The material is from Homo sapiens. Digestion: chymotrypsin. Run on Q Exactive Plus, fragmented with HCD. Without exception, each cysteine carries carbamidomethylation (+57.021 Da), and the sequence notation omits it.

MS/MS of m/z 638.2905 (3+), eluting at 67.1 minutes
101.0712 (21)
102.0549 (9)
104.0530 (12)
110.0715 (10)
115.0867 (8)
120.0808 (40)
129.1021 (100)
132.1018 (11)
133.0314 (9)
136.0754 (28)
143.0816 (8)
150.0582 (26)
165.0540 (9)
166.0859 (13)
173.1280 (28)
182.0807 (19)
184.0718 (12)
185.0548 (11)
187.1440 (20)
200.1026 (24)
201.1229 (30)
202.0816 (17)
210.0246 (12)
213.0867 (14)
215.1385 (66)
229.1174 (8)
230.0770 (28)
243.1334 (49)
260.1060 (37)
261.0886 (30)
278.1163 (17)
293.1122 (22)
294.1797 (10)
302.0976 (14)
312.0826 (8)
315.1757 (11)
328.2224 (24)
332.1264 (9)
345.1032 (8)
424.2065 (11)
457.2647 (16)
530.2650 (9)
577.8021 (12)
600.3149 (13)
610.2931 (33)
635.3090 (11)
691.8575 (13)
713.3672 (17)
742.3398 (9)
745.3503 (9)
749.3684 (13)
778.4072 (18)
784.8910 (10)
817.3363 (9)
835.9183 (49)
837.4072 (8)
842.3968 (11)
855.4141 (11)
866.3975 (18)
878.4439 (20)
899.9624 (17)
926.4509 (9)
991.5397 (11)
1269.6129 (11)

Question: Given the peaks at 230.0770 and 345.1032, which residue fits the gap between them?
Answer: Gap 115.0262: aspartate (D), residue mass 115.0269.

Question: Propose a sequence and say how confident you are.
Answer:
1. NDDADIDYINERNAKF (prob. 0.99)

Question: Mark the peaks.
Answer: 102.0549 -> imm. E, 120.0808 -> imm. F, 136.0754 -> imm. Y, 166.0859 -> y1, 202.0816 -> a2, 230.0770 -> b2, 294.1797 -> y2, 302.0976 -> int. DDA, 345.1032 -> b3, 577.8021 -> y9^2+, 635.3090 -> y10^2+, 691.8575 -> y11^2+, 749.3684 -> y12^2+, 784.8910 -> y13^2+, 842.3968 -> y14^2+, 878.4439 -> y7, 991.5397 -> y8, 1269.6129 -> y10

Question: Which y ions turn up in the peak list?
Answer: y1, y2, y7, y8, y9, y10, y11, y12, y13 and y14.